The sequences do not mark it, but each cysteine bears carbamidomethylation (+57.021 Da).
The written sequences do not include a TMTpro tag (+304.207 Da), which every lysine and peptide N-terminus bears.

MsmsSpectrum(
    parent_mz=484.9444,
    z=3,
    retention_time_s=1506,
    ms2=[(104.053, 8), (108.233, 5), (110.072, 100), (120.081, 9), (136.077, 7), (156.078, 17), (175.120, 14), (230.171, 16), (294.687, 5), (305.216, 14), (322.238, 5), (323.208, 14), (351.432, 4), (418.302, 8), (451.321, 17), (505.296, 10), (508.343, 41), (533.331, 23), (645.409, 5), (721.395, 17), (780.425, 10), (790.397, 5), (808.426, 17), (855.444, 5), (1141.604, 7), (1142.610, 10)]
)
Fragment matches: 451.32 [y1 +K]; 508.34 [y2 +G]; 645.41 [y3 +H]; 323.21 [y3(2+)]; 418.30 [b1 +I]; 533.33 [b2 +D]; 721.40 [b4 +MG]; 808.43 [b5 +S]; 104.05 [M immonium]; 110.07 [H immonium]; 305.22 [cleaved tag]
Possible identities:
1) IDMGSHGK, probability 0.99
Mods: only the fixed ones; Calculated monoisotopic mass: 1451.8052 Da; Intensity explained: 67%; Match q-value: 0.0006; Protein match: ERBB receptor feedback inhibitor 1 (Errfi1, Q99JZ7); Protein's organism: Mus musculus; Observed mass: 1451.811 Da; Residues the ladder does not order: M3-G4

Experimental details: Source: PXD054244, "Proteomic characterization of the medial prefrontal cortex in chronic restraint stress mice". The origin of the sample is Mus musculus. Recorded for this sample: material: medial prefrontal cortex. enzyme=trypsin. Mass spectrometer used: Orbitrap Fusion Lumos.